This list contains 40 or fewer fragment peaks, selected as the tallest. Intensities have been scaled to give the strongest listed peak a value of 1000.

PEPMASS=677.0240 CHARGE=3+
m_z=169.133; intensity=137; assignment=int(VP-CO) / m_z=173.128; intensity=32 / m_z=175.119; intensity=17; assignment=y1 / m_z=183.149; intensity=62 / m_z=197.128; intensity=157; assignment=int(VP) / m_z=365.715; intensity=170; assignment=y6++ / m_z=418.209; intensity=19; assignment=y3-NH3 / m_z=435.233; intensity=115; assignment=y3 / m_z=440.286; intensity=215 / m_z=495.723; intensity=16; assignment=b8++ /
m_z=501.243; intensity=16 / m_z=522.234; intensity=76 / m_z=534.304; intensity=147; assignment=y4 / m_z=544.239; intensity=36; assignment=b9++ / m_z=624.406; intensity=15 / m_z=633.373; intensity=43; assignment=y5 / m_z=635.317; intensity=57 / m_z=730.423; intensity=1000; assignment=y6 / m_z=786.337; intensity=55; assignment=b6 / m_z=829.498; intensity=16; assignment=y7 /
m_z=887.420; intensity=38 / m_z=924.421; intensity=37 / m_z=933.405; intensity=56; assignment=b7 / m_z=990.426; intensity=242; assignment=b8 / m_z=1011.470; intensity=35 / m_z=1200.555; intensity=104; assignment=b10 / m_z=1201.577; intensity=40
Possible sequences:
* VYHEEQFGPLVPVVPYR, probability 99%
Explained intensity: 79% | Bond coverage: 10 of 16 | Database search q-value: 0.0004 | From protein: Glyceraldehyde-3-phosphate dehydrogenase (PP_3443, Q88HB7) | Protein's organism: Pseudomonas putida

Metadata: The analysed material came from Pseudomonas putida KT2440. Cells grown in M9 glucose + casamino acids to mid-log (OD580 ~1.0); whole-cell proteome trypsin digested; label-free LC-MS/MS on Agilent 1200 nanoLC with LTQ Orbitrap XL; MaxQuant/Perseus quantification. Recorded for this sample: strain: PaW85 (KT2440 isogenic); material: whole cells; genotype: wild type; medium: M9 glucose + casamino acids; time: mid-log phase. Cleavage enzyme: trypsin. Mass spectrometer: LTQ Orbitrap XL.